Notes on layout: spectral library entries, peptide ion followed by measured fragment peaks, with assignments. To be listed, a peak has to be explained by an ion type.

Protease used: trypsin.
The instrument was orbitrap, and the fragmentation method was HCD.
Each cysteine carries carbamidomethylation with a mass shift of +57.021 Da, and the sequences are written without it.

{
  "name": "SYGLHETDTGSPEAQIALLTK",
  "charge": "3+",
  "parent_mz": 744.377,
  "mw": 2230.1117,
  "mz_array": [102.05,110.07,129.10,130.09,136.08,147.11,185.13,199.11,217.08,223.11,227.10,248.16,267.11,298.14,298.21,361.24,426.20,474.33,533.31,542.32,545.36,558.26,658.45,769.47,786.50,788.36,857.55,903.38,986.58,1083.62,1148.47],
  "intensity_array": [0.06,0.36,0.32,0.09,1.00,0.35,0.07,0.39,0.09,0.38,0.61,0.52,0.08,0.23,0.09,0.29,0.13,0.12,0.23,0.60,0.38,0.14,0.23,0.09,0.10,0.09,0.48,0.12,0.13,0.37,0.36],
  "annotation": ["E immonium","H immonium","y1-H2O","y1-NH3","Y immonium","y1","internal IA","internal PE-CO","internal TD","a2","internal PE","y2","internal HE","internal PEA","internal IAL","y3","internal PEAQ","y4","y10-H2O(2+)","y10(2+)","y5","b5","y6","y7-NH3","y7","b7","y8","b8","y9","y10","b11"]
}
Reliability: firm, 99%

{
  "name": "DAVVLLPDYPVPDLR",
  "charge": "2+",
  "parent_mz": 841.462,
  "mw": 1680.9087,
  "mz_array": [136.08,159.08,175.12,187.07,213.09,213.16,286.14,288.20,385.21,430.24,470.29,498.29,500.29,536.28,611.37,696.40,859.47,1071.54,1184.63,1297.72],
  "intensity_array": [0.08,0.04,0.08,0.12,0.05,0.06,0.36,0.18,0.37,0.07,0.07,0.26,0.05,0.07,0.06,0.12,0.25,1.00,0.18,0.14],
  "annotation": ["Y immonium","a2","y1","b2","internal PD","internal VL","b3","y2","b4","y7(2+)","a5","b5","y4","y9(2+)","b6","y6","y7","y9","y10","y11"]
}
Reliability: firm, 99%